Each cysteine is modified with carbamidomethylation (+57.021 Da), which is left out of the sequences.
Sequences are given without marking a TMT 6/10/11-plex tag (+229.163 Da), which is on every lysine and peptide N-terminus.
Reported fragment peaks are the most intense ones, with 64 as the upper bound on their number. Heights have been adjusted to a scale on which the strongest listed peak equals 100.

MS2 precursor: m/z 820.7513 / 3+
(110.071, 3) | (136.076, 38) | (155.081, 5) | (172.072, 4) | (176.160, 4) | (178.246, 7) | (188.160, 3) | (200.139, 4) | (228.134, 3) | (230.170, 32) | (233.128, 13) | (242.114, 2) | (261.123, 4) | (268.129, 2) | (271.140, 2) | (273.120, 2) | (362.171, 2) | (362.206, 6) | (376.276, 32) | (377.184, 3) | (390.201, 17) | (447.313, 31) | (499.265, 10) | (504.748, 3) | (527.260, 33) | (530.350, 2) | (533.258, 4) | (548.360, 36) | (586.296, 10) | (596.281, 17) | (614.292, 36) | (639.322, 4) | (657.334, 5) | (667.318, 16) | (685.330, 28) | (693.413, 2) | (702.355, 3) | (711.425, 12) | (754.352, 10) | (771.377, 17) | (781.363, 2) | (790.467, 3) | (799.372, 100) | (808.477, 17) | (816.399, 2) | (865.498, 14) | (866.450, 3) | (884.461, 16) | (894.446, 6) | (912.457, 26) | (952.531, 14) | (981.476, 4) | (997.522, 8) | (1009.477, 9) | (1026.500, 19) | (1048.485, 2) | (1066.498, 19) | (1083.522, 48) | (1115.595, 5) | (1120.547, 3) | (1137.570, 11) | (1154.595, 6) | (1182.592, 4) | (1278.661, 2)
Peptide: CHSANLNGVYYSGPYTAK (confidence 0.99)
Mods: only the fixed ones
Precursor mass error: +0.5 ppm
Backbone bonds with an ion: 17 of 17
Precursor neutral mass: 2459.232 Da
Ions assigned:
H immonium: 110.071
Y immonium: 136.076
internal GP: 155.081
internal NG: 172.072
internal NL-CO: 200.139
internal NL: 228.134
whole tag: 230.170
internal PY-CO: 233.128
internal SGP: 242.114
internal PY: 261.123
internal NGV: 271.140
internal SAN: 273.120
internal PYT: 362.171
a1: 362.206
y1: 376.276
b1: 390.201
y2: 447.313
a2: 499.265
b7-H2O²⁺: 504.748
b2: 527.260
y3-H2O: 530.350
b8-H2O²⁺: 533.258
y3: 548.360
a3: 586.296
b3-H2O: 596.281
b3: 614.292
a4: 657.334
b4-H2O: 667.318
b4: 685.330
y4-H2O: 693.413
y4: 711.425
a5: 771.377
b5-H2O: 781.363
y5-H2O: 790.467
b5: 799.372
y5: 808.477
y6: 865.498
a6: 884.461
b6-H2O: 894.446
b6: 912.457
y7: 952.531
b7-NH3: 1009.477
b7: 1026.500
b8-NH3: 1066.498
b8: 1083.522
y8: 1115.595
a9: 1154.595
b9: 1182.592
y9: 1278.661

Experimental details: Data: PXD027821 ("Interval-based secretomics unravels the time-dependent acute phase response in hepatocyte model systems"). The analysed material came from Homo sapiens. Conditions of this sample: material: secretome (cell culture supernatant). The digesting enzyme was trypsin. Spectra from Q Exactive.